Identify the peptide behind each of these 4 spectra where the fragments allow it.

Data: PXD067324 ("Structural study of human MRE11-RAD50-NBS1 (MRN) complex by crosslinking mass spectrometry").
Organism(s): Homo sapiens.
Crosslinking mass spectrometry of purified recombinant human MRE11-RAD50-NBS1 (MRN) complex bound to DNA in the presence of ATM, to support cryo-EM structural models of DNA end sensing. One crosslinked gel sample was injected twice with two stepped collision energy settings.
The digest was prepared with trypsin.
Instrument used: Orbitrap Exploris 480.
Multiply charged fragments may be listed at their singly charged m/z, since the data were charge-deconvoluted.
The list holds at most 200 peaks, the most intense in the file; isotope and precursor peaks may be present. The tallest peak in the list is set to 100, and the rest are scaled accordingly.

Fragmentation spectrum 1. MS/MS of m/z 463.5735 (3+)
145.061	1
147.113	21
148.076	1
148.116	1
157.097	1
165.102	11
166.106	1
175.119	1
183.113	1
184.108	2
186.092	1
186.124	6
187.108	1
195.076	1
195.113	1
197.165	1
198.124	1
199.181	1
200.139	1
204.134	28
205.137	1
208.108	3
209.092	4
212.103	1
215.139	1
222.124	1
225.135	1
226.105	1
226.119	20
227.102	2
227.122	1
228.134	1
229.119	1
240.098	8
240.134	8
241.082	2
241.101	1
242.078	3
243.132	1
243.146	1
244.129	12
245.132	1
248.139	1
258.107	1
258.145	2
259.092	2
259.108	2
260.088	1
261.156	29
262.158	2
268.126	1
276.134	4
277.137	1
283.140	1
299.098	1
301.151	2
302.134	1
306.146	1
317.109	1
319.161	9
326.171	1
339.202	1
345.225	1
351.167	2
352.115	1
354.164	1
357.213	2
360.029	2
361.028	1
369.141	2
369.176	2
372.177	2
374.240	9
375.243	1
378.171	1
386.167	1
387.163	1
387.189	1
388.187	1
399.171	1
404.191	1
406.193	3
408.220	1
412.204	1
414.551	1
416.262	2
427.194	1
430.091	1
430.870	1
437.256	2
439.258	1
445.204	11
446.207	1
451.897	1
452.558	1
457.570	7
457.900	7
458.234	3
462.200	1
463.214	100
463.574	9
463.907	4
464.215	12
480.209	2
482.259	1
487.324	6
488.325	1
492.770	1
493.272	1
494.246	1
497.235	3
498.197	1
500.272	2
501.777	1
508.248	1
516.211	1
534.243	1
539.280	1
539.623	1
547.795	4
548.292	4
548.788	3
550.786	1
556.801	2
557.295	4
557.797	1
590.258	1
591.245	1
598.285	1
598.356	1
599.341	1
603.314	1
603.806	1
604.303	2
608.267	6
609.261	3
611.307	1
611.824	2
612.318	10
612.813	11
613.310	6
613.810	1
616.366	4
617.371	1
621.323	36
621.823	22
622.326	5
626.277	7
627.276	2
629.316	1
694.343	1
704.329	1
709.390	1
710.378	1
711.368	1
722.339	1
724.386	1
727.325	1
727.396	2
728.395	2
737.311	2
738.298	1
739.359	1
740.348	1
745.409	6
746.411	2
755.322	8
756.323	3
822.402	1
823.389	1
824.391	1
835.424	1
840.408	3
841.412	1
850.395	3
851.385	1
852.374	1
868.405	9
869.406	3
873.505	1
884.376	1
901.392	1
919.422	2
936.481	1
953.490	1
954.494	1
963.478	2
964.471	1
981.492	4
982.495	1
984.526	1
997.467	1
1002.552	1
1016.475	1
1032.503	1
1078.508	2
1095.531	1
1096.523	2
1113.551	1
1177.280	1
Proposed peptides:
1. FQQ(-nh3)EKEELINK	moderate, 70%
Fragment annotation: 621.323 is y10²⁺; 261.156 is y2; 621.823 is y10²⁺+i; 147.113 is y1; 244.129 is y2-NH3; 612.813 is y10-NH3²⁺; 612.318 is y10-H2O²⁺; 374.240 is y3; 463.574 is p³⁺; 240.098 is int. QQ(-nh3); 240.134 is int. EK-H2O; 457.900 is p-NH3³⁺; 457.570 is p-H2O³⁺; 745.409 is y6; 487.324 is y4; 613.310 is y10-NH3²⁺+i; 622.326 is y10²⁺+2i; 463.907 is p³⁺+i; 548.292 is y9-H2O²⁺; 616.366 is y5; 276.134 is b2; 557.295 is y9²⁺; 548.788 is y9-H2O²⁺+i; 497.235 is int. QQ(-nh3)EK; 458.234 is p-NH3³⁺+i; 369.176 is int. Q(-nh3)EK; 262.158 is y2+i; 357.213 is y3-NH3; 372.177 is int. EEL; 258.145 is int. EK; 259.108 is b2-NH3; 369.141 is int. QQ(-nh3)E; 241.082 is int. Q(-nh3)E; 259.092 is int. EE; 727.396 is y6-H2O; 437.256 is y7²⁺; 500.272 is int. KEEL; 728.395 is y6-H2O+i; 746.411 is y6+i; 351.167 is int. Q(-nh3)EK-H2O; 212.103 is int. QQ(-nh3)-CO; 516.211 is b4; 598.356 is y5-H2O; 378.171 is b6-H2O²⁺; 228.134 is int. IN; 243.146 is y2-H2O; 492.770 is y8-H2O²⁺; 493.272 is y8-H2O²⁺+i; 488.325 is y4+i; 873.505 is y7; 414.551 is y10³⁺; 599.341 is y5-NH3; 354.164 is int. EEL-H2O; 617.371 is y5+i; 997.467 is b8-H2O; 215.139 is int. EL-CO; 884.376 is b7-H2O; 148.116 is y1+i; 387.163 is b3; 243.132 is int. EL; 498.197 is b4-H2O; 613.810 is y10-NH3²⁺+2i; 245.132 is y2-NH3+i; 375.243 is y3+i; 241.101 is int. QQ(-nh3)+i; 501.777 is y8²⁺; 1002.552 is y8; 387.189 is int. EKE; 248.139 is a2; 200.139 is int. IN-CO; 277.137 is b2+i; 557.797 is y9²⁺+i

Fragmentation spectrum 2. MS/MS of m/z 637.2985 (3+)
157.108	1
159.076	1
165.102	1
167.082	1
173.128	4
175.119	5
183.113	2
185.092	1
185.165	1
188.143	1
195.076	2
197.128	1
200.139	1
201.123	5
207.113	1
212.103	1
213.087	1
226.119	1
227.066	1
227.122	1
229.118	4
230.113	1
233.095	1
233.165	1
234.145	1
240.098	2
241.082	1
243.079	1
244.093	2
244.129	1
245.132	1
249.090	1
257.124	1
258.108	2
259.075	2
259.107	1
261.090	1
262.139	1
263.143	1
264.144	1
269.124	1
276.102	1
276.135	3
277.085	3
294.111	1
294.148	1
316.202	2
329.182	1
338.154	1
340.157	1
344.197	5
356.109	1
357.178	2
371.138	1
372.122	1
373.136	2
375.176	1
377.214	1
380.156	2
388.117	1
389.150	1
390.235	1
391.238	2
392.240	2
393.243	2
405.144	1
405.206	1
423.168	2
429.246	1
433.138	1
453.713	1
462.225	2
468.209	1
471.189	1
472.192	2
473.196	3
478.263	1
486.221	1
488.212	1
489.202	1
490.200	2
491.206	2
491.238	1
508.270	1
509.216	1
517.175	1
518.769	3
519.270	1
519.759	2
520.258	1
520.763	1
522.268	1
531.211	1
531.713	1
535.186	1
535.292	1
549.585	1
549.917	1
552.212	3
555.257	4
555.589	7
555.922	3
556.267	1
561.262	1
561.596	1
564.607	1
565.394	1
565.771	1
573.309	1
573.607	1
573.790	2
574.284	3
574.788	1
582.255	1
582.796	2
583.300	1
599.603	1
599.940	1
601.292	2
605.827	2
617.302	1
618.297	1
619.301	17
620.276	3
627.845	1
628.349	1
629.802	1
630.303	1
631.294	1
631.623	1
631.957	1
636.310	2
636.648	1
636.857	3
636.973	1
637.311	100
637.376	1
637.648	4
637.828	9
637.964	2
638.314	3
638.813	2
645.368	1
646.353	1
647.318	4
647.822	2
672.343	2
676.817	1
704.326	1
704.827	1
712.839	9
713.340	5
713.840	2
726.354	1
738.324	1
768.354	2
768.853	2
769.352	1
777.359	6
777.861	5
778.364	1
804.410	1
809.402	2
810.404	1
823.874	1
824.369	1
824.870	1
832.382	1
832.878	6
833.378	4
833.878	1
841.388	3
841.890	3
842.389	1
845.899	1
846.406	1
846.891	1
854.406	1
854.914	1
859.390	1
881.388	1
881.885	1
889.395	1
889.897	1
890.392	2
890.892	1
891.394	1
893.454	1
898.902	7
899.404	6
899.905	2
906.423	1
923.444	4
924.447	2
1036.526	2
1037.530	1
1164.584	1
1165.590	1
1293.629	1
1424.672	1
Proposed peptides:
1. LDQEMEQLNHH(cam)TTTR	strong, 85%
Formula: C77H124N26O29S
Backbone bonds with an ion: 13 of 14
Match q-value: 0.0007
Fragment annotation: 712.839 is y11²⁺; 898.902 is y14²⁺; 777.359 is y12²⁺; 832.878 is y13-NH3²⁺; 899.404 is y14²⁺+i; 713.340 is y11²⁺+i; 201.123 is a2; 777.861 is y12²⁺+i; 175.119 is y1; 647.318 is y10²⁺; 833.378 is y13-NH3²⁺+i; 923.444 is y7; 229.118 is b2; 841.388 is y13²⁺; 841.890 is y13²⁺+i; 574.284 is y9-NH3²⁺; 518.769 is y8²⁺; 809.402 is y6; 768.354 is y12-H2O²⁺; 244.093 is int. DQ; 768.853 is y12-H2O²⁺+i; 582.796 is y9²⁺; 647.822 is y10²⁺+i; 258.108 is int. QE; 899.905 is y14²⁺+2i; 573.790 is y9-H2O²⁺; 462.225 is y7²⁺; 924.447 is y7+i; 672.343 is y5; 890.392 is y14-NH3²⁺; 1036.526 is y8; 357.178 is b3; 373.136 is int. DQE; 240.098 is int. QE-H2O; 713.840 is y11²⁺+2i; 405.206 is y6²⁺; 833.878 is y13-NH3²⁺+2i; 778.364 is y12²⁺+2i; 389.150 is int. QEM; 574.788 is y9-NH3²⁺+i; 261.090 is int. EM; 842.389 is y13²⁺+2i; 486.221 is b4; 631.623 is p-NH3³⁺; 832.382 is y13-H2O²⁺; 704.326 is y11-NH3²⁺; 890.892 is y14-NH3²⁺+i; 478.263 is y4; 561.262 is y13³⁺; 583.300 is y9²⁺+i; 1164.584 is y9; 233.095 is int. EM-CO; 599.603 is y14³⁺; 561.596 is y13³⁺+i; 810.404 is y6+i; 769.352 is y12-H2O²⁺+2i; 1037.530 is y8+i; 889.897 is y14-H2O²⁺; 631.294 is p-H2O³⁺; 599.940 is y14³⁺+i; 1293.629 is y10; 519.270 is y8²⁺+i; 230.113 is int. QE-CO; 859.390 is b14-H2O²⁺; 377.214 is y3; 704.827 is y11-NH3²⁺+i; 631.957 is p-NH3³⁺+i; 453.713 is y7-NH3²⁺; 1424.672 is y11; 243.079 is int. EM-H2O; 371.138 is int. QEM-H2O; 891.394 is y14-NH3²⁺+2i; 906.423 is y7-NH3; 329.182 is a3; 157.108 is y1-H2O; 1165.590 is y9+i; 468.209 is b4-H2O

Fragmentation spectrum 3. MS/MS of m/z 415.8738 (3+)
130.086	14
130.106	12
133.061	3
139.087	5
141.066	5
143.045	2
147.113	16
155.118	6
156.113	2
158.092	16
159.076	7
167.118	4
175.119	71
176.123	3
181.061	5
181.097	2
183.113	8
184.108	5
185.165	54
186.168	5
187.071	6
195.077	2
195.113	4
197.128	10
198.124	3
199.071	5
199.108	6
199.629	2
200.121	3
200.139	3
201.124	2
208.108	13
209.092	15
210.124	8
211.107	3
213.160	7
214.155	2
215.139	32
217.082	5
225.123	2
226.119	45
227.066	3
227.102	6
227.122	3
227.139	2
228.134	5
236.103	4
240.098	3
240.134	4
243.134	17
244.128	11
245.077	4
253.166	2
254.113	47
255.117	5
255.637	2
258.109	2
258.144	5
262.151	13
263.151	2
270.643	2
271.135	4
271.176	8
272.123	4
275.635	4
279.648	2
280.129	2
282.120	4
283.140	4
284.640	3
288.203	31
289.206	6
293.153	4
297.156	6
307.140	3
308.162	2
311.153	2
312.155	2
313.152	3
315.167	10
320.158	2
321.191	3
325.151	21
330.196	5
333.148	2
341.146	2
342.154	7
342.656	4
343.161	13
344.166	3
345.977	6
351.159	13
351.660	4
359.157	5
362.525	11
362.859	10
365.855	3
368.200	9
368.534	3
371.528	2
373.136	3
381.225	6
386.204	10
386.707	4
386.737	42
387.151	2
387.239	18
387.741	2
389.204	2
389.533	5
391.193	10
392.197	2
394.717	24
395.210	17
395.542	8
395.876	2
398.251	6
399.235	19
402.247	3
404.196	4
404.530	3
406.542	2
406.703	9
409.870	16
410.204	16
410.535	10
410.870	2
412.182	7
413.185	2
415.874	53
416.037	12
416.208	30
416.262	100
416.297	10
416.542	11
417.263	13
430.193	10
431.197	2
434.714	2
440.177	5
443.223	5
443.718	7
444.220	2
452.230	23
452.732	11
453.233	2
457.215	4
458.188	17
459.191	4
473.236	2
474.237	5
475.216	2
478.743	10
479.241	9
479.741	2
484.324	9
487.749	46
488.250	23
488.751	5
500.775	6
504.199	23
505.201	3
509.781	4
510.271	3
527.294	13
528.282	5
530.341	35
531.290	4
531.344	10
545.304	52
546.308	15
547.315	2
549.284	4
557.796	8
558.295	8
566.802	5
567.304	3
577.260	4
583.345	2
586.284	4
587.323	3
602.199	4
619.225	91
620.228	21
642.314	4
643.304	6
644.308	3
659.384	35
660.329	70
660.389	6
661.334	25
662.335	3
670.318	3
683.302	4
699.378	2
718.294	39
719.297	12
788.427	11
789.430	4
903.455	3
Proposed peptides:
1. (fo)-DKADKDEQIR	strong, 90%
Formula: C50H84N16O21
Backbone bonds with an ion: 8 of 9
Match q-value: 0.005
Fragment annotation: 175.119 is y1; 660.329 is y5; 415.874 is p³⁺; 545.304 is y4; 254.113 is b2-H2O; 487.749 is y8²⁺; 288.203 is y2; 416.208 is p³⁺+i; 661.334 is y5+i; 394.717 is y6²⁺; 488.250 is y8²⁺+i; 452.230 is y7²⁺; 325.151 is b3-H2O; 399.235 is y3-NH3; 458.188 is b4; 410.204 is p-H2O³⁺+i; 409.870 is p-H2O³⁺; 158.092 is y1-NH3; 546.308 is y4+i; 343.161 is b3; 351.159 is b6²⁺; 527.294 is y4-H2O; 416.542 is p³⁺+2i; 244.128 is a2; 788.427 is y6; 452.732 is y7²⁺+i; 430.193 is a4; 386.204 is y6-NH3²⁺; 410.535 is p-H2O³⁺+2i; 315.167 is a3; 478.743 is y8-H2O²⁺; 368.200 is y9³⁺; 479.241 is y8-H2O²⁺+i; 271.176 is y2-NH3; 342.154 is b6-H2O²⁺; 159.076 is int. AD-CO; 443.718 is y7-NH3²⁺; 643.304 is y5-NH3; 187.071 is int. AD; 398.251 is y3-H2O; 289.206 is y2+i; 443.223 is y7-H2O²⁺; 217.082 is int. DE-CO; 528.282 is y4-NH3; 440.177 is b4-H2O; 255.117 is b2-H2O+i; 359.157 is int. DKD; 488.751 is y8²⁺+2i; 245.077 is int. DE; 272.123 is b2; 351.660 is b6²⁺+i; 683.302 is b6-H2O; 789.430 is y6+i; 342.656 is b6-H2O²⁺+i; 586.284 is b5; 459.191 is b4+i; 386.707 is y6-NH3²⁺+i; 662.335 is y5+2i; 368.534 is y9³⁺+i; 284.640 is b5-H2O²⁺; 903.455 is y7; 240.098 is int. EQ-H2O; 200.139 is int. KA; 373.136 is int. DEQ; 644.308 is y5-NH3+i; 227.066 is int. DE-H2O; 200.121 is y3-NH3²⁺; 176.123 is y1+i; 344.166 is b3+i; 453.233 is y7²⁺+2i; 547.315 is y4+2i; 479.741 is y8-H2O²⁺+2i; 444.220 is y7-NH3²⁺+i; 410.870 is p-H2O³⁺+3i; 258.109 is int. EQ; 431.197 is a4+i

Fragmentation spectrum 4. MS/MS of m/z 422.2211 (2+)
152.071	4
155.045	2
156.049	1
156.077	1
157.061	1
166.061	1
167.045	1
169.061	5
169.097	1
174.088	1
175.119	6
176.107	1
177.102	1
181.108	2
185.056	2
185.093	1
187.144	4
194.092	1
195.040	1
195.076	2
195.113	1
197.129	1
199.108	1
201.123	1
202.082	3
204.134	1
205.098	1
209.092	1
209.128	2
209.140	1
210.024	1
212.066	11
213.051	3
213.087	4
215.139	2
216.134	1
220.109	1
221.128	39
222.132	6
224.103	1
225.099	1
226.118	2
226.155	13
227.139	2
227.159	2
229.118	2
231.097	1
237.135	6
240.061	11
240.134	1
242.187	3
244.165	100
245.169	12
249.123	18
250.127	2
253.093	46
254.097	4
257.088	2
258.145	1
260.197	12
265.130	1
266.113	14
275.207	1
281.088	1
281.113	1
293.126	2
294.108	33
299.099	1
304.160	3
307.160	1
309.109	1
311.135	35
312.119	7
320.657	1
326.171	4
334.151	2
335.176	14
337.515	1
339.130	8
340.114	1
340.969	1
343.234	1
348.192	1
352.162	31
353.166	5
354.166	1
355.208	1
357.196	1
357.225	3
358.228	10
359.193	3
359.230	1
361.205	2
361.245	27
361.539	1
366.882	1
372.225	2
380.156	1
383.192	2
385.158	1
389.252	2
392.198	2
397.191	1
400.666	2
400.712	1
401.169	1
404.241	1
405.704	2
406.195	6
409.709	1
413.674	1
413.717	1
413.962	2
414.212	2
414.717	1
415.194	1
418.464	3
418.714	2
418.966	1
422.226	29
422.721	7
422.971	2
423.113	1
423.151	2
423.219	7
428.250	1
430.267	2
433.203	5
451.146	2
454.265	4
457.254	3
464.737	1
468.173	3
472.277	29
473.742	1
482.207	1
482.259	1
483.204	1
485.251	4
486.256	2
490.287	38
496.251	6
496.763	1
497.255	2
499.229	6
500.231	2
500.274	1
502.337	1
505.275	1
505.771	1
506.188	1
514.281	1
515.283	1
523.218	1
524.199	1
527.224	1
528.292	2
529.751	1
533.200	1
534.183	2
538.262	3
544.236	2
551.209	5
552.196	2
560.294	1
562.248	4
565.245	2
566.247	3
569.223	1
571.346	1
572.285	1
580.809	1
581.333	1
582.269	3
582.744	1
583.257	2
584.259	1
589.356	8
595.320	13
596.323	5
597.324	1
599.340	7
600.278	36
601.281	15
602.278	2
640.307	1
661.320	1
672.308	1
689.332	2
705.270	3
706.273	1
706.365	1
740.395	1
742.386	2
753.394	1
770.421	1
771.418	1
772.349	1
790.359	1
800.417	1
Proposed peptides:
1. TFVHDPK	strong, 95%
Formula: C39H58N10O11
Backbone bonds with an ion: 5 of 6
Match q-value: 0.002
Specificity: one end was not made by the enzyme
Fragment annotation: 244.165 is y2; 221.128 is a2; 600.278 is b5; 352.162 is int. VHD; 249.123 is b2; 601.281 is b5+i; 595.320 is y5; 226.155 is y2-H2O; 245.169 is y2+i; 222.132 is a2+i; 496.251 is y4; 499.229 is int. FVHD; 353.166 is int. VHD+i; 596.323 is y5+i; 485.251 is b4; 582.269 is b5-H2O; 359.193 is y3; 457.254 is a4; 250.127 is b2+i; 742.386 is y6; 500.231 is int. FVHD+i; 227.159 is y2-H2O+i; 602.278 is b5+2i; 497.255 is y4+i; 227.139 is y2-NH3; 486.256 is b4+i; 348.192 is b3; 572.285 is a5; 354.166 is int. VHD+2i; 597.324 is y5+2i